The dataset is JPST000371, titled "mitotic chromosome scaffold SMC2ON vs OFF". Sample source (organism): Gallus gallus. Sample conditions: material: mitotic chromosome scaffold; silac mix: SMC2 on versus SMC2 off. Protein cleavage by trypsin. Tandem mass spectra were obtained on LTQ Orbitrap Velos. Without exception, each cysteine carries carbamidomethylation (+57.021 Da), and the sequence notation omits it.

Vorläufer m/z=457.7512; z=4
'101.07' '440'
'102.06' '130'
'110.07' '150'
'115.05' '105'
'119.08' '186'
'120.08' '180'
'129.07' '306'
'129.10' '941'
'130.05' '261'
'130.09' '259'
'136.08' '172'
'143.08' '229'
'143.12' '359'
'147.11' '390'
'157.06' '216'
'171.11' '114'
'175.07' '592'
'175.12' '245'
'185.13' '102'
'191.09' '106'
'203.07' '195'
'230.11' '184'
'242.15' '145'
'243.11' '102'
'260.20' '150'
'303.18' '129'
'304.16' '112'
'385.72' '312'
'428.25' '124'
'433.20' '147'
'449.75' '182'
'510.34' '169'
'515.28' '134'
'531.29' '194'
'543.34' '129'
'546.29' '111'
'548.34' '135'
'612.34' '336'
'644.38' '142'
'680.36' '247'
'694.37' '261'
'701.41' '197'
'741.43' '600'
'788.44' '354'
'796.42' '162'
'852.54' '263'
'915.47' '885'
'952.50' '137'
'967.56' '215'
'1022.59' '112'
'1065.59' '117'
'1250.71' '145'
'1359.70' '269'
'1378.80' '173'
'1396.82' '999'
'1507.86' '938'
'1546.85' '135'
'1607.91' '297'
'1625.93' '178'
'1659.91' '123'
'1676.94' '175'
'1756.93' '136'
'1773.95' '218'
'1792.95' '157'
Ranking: {"DSTQSTIKDDKVHLLK": "99%"}
Modifications: none; Formula: C78H134N22O28; Theoretical neutral mass: 1826.9738 Da; Precursor error: +1.0 ppm; Bond coverage: 7 of 15; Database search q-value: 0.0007; Protein match: Histone-lysine N-methyltransferase NSD2 (WHSC1, A0A8V0Z049); Protein positions: 205-220; Precursor neutral mass: 1826.976 Da
Identified fragments:
* 147.11 = y1
* 260.20 = y2
* 510.34 = y4
* 852.54 = y7
* 967.56 = y8
* 1396.82 = y12
* 1625.93 = y14
* 203.07 = b2
* 129.10 = y1-H2O
* 130.09 = y1-NH3
* 1378.80 = y12-H2O
* 1507.86 = y13-NH3
* 1607.91 = y14-H2O
* 175.07 = a2
* 101.07 = imm. Q
* 110.07 = imm. H